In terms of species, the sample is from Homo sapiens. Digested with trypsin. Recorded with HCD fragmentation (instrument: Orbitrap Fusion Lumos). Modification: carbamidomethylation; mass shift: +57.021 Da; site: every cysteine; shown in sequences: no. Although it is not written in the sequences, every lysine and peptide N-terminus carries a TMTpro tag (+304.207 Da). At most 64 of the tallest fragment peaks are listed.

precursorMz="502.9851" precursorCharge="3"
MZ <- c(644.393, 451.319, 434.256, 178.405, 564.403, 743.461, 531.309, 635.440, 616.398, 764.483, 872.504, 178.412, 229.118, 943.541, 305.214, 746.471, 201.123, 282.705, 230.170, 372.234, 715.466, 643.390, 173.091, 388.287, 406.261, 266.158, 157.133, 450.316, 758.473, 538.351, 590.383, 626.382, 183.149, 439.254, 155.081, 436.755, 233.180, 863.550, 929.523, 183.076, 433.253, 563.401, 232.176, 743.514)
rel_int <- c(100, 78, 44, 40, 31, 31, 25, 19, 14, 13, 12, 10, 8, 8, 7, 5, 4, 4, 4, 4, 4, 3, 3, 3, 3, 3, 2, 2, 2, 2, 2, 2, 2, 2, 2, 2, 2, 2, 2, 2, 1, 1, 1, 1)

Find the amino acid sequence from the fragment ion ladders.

The precursor, m/z 502.9851 with charge state 3+, has neutral mass 1505.933 Da.

y series | from C-terminus | start H2O + H+ (19.018):
y1 451.319: +432.301 = K(+304.21)
y2 564.403: +113.084 = L/I
y3 635.440: +71.037 = A
y4 764.483: +129.043 = E
y5 863.550: +99.067 = V
What is left from the last y ion to MH+: 643.39 = a stretch that the mass alone does not identify

Reading from the N-terminal end, the b series starts at a proton (1.007):
b1 434.256: +433.249 = E with the terminal +304.21
b2 531.309: +97.053 = P
b3 644.393: +113.084 = L/I
b4 743.461: +99.068 = V
b5 872.504: +129.043 = E
b6 943.541: +71.037 = A
Subtracting water and the last b ion from MH+: 545.39 = maybe K(+304.21) + L/I; order not shown

The spectrum matches EPLVEALK, whose calculated mass is 1505.931 Da. Note that the steps do not separate L from I.

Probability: 0.99
Matched peaks: 201.123 internal VE-CO, 229.118 internal VE, 282.705 y2^2+, 305.214 whole tag, 406.261 a1, 434.256 b1, 439.254 internal PLVE, 451.319 y1, 531.309 b2, 564.403 y2, 616.398 a3, 626.382 b3-H2O, 635.440 y3, 644.393 b3, 715.466 a4, 743.461 b4, 746.471 y4-H2O, 764.483 y4, 863.550 y5, 872.504 b5, 943.541 b6